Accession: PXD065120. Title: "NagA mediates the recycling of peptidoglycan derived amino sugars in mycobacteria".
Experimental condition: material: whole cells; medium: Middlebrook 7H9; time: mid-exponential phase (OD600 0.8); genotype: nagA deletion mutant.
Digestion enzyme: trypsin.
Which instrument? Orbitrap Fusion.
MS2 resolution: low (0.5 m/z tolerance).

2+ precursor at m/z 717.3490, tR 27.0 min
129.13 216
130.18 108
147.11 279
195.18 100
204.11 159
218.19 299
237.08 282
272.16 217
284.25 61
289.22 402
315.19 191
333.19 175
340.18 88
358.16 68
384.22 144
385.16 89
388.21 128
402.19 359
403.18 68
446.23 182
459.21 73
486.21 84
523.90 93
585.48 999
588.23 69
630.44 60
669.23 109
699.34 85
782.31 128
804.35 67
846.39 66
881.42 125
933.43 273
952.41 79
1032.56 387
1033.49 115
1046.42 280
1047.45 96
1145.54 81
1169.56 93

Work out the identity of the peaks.
129.13 is y1-H2O, 147.11 is y1, 218.19 is y2, 237.08 is a2, 272.16 is y3-NH3, 289.22 is y3, 384.22 is b3-H2O, 388.21 is y4, 402.19 is b3, 403.18 is b3 isotope, 459.21 is b4, 523.90 is b9++, 585.48 is y11++, 588.23 is b5, 630.44 is y6, 804.35 is b7, 846.39 is y8, 933.43 is b8, 1032.56 is y10, 1033.49 is y10 isotope, 1046.42 is b9, 1047.45 is b9 isotope, 1145.54 is b10, 1169.56 is y11

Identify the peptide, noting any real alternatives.
TYHGETDELVAAK
Posterior probability: 99%
Runners-up: nothing close

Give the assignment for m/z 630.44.
The peak at m/z 630.44 comes from y6, that is, the last 6 residues (ELVAAK), charge 1+.

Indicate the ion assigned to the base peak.
At m/z 585.48 the ion is y11++, which denotes the last 11 residues (HGETDELVAAK), charge 2+.

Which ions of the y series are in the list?
y1, y2, y3, y4, y6, y8, y10 and y11.